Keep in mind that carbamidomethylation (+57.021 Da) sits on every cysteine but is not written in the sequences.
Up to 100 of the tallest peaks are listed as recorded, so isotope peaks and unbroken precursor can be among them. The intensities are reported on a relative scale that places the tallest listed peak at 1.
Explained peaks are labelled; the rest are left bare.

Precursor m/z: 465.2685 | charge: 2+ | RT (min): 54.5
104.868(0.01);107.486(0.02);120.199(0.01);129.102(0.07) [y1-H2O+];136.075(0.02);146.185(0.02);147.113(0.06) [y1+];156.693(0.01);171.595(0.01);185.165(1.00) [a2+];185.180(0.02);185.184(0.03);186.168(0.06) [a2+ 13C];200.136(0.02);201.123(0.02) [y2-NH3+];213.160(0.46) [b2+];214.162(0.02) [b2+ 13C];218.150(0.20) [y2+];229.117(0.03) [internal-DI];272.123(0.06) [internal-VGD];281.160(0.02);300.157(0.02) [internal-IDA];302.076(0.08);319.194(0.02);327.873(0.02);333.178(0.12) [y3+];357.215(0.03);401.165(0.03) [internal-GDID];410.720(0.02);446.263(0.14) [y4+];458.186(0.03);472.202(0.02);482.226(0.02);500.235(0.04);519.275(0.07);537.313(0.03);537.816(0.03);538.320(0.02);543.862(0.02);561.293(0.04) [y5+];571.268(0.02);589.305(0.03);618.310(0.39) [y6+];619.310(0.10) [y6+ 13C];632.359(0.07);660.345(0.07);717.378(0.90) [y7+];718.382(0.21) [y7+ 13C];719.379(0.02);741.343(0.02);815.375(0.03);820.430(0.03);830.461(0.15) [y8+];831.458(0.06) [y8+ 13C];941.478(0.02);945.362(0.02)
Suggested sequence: VLVGDIDAK
P(correct): 99%
Modified residues: none
Chemical formula: C41H72N10O14
Share of listed intensity explained: 81%
Bond coverage: 8 of 8
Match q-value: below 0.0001
Protein match: Trigger factor (tig, A0A3S6QQN0)
Position in protein: 133-141
Observed mass: 928.522 Da
Residues whose order the peaks leave open: none

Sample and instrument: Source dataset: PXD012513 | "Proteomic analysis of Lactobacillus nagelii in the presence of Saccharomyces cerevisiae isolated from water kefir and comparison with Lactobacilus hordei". Experimental condition: organism: Liquorilactobacillus hordei; strain: TMW 1.1822; material: whole culture cells; treatment: none (single culture); time: 10 hour; medium: water kefir medium. Cleavage enzyme: trypsin. Instrument: Q Exactive HF (fragmentation by HCD).